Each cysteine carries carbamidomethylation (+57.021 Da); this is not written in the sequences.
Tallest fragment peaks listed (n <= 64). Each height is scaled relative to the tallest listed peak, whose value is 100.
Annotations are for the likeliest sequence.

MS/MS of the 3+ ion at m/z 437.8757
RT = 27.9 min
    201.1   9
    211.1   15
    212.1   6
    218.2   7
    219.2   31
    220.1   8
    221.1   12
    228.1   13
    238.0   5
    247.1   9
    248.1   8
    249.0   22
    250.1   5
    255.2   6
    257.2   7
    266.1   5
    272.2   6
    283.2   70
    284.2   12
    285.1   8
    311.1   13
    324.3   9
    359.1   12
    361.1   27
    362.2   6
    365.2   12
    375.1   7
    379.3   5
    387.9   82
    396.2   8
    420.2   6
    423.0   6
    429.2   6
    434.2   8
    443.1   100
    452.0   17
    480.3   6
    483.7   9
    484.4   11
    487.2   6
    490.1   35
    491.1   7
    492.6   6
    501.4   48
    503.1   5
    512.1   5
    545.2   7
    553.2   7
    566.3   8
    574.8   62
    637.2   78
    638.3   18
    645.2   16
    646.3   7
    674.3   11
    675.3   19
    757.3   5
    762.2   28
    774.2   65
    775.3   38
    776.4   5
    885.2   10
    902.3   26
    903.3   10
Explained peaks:
- y3, 361.1
- y4, 490.1
- y5, 637.2
- y6, 774.2
- y6 2+, 387.9
- y7, 902.3
- y7 2+, 452.0
- y8 2+, 501.4
- y9 2+, 574.8
- b2, 311.1
- b5, 675.3
- y6-NH3, 757.3
- a2, 283.2
- y3 iso1, 362.2
- y4 iso1, 491.1
- y5 iso1, 638.3
- y6 iso1, 775.3
- y7 iso1, 903.3
Best match: YFVQHFEGER
Match confidence: confident, 99%
Modified residues: none
Formula: C61H82N16O17
Mass error: +0.7 ppm
Backbone bonds with an ion: 7 of 9
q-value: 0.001
Species: Bacillus subtilis
Neutral mass: 1310.605 Da
Residues whose order the peaks leave open: G8-R10

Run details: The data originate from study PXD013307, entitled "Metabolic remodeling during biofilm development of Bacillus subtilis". The analysed material came from Bacillus subtilis subsp. subtilis NCIB 3610 = ATCC 6051 = DSM 10. Recorded for this sample: strain: NCIB 3610; material: pellicle biofilm cells; time: 32 h. The peptides come from proteins digested with trypsin. Which fragmentation method? HCD. Fragment tolerance: 0.5 m/z.